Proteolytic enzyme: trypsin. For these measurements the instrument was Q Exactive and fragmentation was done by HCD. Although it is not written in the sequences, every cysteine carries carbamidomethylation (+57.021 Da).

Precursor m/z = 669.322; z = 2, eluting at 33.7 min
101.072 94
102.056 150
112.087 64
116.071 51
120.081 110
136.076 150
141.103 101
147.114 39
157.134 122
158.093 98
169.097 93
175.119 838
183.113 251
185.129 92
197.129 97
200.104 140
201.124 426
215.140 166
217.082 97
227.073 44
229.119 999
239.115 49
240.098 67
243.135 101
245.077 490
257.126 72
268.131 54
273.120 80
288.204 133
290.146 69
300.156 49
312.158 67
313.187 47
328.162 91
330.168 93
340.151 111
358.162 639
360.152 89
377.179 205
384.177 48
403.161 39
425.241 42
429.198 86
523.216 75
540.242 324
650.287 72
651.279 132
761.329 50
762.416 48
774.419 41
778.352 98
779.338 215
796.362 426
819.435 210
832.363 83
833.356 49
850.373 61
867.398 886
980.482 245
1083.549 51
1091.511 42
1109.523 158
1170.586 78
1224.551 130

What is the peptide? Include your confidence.
LDELAQQYSDR - very high

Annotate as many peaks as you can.
m/z 229.119: b_2
m/z 867.398: y_7
m/z 175.119: y_1
m/z 358.162: b_3
m/z 245.077: int(DE)
m/z 796.362: y_6
m/z 201.124: a_2
m/z 540.242: y_4
m/z 980.482: y_8
m/z 779.338: y_6-NH3
m/z 377.179: y_3
m/z 215.140: int(EL-CO)
m/z 1109.523: y_9
m/z 102.056: imm E
m/z 136.076: imm Y
m/z 200.104: int(AQ)
m/z 651.279: y_5-NH3
m/z 1224.551: y_10
m/z 157.134: int(LA-CO)
m/z 340.151: b_3-H2O
m/z 243.135: int(EL)
m/z 158.093: y_1-NH3
m/z 778.352: y_6-H2O
m/z 217.082: int(DE-CO)
m/z 101.072: imm Q
m/z 330.168: a_3
m/z 185.129: int(LA)
m/z 328.162: int(AQQ)
m/z 360.152: y_3-NH3
m/z 429.198: int(DELA)
m/z 273.120: y_2-NH3
m/z 523.216: y_4-NH3
m/z 650.287: y_5-H2O
m/z 257.126: int(QQ)
m/z 290.146: y_2
m/z 112.087: imm R-NH3
m/z 850.373: y_7-NH3
m/z 313.187: int(LAQ)
m/z 1091.511: y_9-H2O
Apparently also in the isolation window: APSTYGGGLSVSSR (2+), giving b_2 169.097, y_8 762.416, y_9 819.435, y_11 1083.549, y_12 1170.586